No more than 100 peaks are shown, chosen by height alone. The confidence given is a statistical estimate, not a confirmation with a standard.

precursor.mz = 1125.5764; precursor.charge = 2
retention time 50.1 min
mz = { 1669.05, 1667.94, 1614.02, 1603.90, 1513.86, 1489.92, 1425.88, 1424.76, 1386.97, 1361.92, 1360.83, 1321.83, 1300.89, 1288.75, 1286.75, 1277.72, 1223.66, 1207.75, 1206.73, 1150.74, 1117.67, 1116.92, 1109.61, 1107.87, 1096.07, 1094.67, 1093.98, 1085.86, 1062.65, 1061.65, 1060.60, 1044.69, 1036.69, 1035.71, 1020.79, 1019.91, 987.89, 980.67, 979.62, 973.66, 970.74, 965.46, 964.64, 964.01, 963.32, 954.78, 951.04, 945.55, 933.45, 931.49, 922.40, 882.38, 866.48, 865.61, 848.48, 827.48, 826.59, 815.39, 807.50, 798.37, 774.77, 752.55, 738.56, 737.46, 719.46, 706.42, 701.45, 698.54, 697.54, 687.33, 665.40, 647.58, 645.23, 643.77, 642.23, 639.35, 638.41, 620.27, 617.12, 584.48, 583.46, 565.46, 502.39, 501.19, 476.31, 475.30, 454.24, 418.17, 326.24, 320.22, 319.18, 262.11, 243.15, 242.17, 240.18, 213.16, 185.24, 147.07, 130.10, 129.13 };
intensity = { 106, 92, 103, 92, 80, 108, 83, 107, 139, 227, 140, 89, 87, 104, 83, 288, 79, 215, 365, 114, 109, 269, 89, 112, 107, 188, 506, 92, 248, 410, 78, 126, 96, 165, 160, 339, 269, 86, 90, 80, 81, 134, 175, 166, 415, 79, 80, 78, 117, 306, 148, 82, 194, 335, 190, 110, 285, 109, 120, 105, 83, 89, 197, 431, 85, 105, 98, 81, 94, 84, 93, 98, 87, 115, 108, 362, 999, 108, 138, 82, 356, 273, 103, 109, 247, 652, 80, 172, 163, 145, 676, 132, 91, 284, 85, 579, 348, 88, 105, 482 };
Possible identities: {"IVIKENEM[+15.9949]AGNAVQVYGVGDK": 0.99}
Modified residues: oxidation on M8; Elemental formula: C97H160N26O33S; Theoretical neutral mass: 2249.1362 Da; Precursor mass error: +0.9 ppm; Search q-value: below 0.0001; Protein: ATP synthase subunit gamma, mitochondrial (TGME49_231910, A0A125YUH1); Location: 130-150; Residues whose order the peaks leave open: I1-V2, G10-N11
Labelled peaks: 129.13 (y1-H2O), 147.07 (y1), 185.24 (a2), 213.16 (b2), 262.11 (y2), 319.18 (y3), 326.24 (b3), 418.17 (y4), 454.24 (b4), 475.30 (y5), 476.31 (y5 isotope), 565.46 (b5-H2O), 583.46 (b5), 584.48 (b5 isotope), 638.41 (y6), 639.35 (y6 isotope), 697.54 (b6), 719.46 (y7-H2O), 737.46 (y7), 738.56 (y7 isotope), 826.59 (b7), 827.48 (b7 isotope), 848.48 (y8-NH3), 865.61 (y8), 866.48 (y8 isotope), 945.55 (a8), 963.32 (y18++), 964.64 (y9), 965.46 (y9 isotope), 973.66 (b8), 1019.91 (y19++), 1035.71 (y10), 1036.69 (y10 isotope), 1044.69 (b9), 1116.92 (precursor-H2O++), 1206.73 (y12), 1207.75 (y12 isotope), 1277.72 (y13), 1286.75 (b12), 1424.76 (y14), 1425.88 (y14 isotope), 1513.86 (b14), 1667.94 (y16), 1669.05 (y16 isotope)

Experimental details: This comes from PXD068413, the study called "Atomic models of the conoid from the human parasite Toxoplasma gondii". The biological source of the sample is Toxoplasma gondii. Proteolysis was carried out with trypsin. What were the spectra measured on? Orbitrap Eclipse. Low-resolution MS/MS; allow 0.5 m/z on fragment masses.